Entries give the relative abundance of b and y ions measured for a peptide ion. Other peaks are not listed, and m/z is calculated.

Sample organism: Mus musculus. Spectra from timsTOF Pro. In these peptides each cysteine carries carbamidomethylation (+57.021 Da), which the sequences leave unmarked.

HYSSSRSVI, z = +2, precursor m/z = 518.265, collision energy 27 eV
735.400 / 100 [y7]
898.463 / 55 [y8]
301.130 / 42 [b2]
904.427 / 19 [b8]
648.367 / 16 [y6]
388.162 / 15 [b3]
561.336 / 14 [y5]
474.303 / 14 [y4]
718.327 / 14 [b6]
562.226 / 7 [b5]

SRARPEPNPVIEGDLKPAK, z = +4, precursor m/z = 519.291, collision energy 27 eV
454.738 / 100 [b8(2+)]
552.799 / 80 [b10(2+)]
609.341 / 60 [b11(2+)]
673.862 / 49 [b12(2+)]
349.191 / 39 [b6(2+)]
759.887 / 31 [b14(2+)]
336.208 / 29 [y6(2+)]
364.719 / 27 [y7(2+)]
857.473 / 26 [y8]
315.203 / 25 [y3]
1104.591 / 24 [b10]
728.430 / 21 [y7]
583.843 / 19 [y11(2+)]
443.298 / 19 [y4]
970.557 / 19 [y9]
503.265 / 16 [b9(2+)]
689.390 / 15 [y13(2+)]
485.782 / 15 [y9(2+)]
671.409 / 15 [y6]
880.476 / 15 [b16(2+)]
397.717 / 13 [b7(2+)]
315.178 / 11 [b3]
816.429 / 11 [b15(2+)]
556.382 / 8 [y5]
1069.625 / 8 [y10]
794.427 / 6 [b7]

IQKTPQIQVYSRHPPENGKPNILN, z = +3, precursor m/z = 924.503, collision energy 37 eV
471.293 / 100 [b4]
790.439 / 78 [b13(2+)]
696.404 / 73 [b6]
370.245 / 64 [b3]
596.820 / 46 [y11(2+)]
570.325 / 41 [y5]
887.492 / 40 [b15(2+)]
1101.593 / 37 [b19(2+)]
755.441 / 29 [y7]
1095.579 / 23 [y10]

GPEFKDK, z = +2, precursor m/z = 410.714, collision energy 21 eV
666.346 / 100 [y5]
537.303 / 94 [y4]
674.314 / 74 [b6]
390.235 / 27 [y3]
431.193 / 27 [b4]
559.287 / 19 [b5]

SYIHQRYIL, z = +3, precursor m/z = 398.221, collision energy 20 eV
553.311 / 100 [y8(2+)]
415.238 / 94 [y6(2+)]
471.780 / 77 [y7(2+)]
474.738 / 43 [b7(2+)]
829.468 / 40 [y6]
692.409 / 38 [y5]
531.280 / 33 [b8(2+)]
564.350 / 33 [y4]
393.206 / 32 [b6(2+)]
948.469 / 21 [b7]
785.405 / 10 [b6]
364.187 / 5 [b3]

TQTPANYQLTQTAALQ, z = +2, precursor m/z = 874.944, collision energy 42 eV
331.161 / 100 [b3]
776.357 / 50 [b7]
904.416 / 50 [b8]
499.251 / 48 [b5]
631.341 / 48 [y6]
503.282 / 45 [y5]
402.235 / 38 [y4]
732.389 / 38 [y7]
973.531 / 31 [y9]
331.198 / 30 [y3]
845.473 / 27 [y8]
613.294 / 26 [b6]
1017.500 / 16 [b9]

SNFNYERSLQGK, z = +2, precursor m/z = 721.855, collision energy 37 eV
817.453 / 100 [y7]
998.433 / 99 [b8]
688.410 / 97 [y6]
532.309 / 90 [y5]
445.277 / 89 [y4]
980.516 / 74 [y8]
1094.559 / 50 [y9]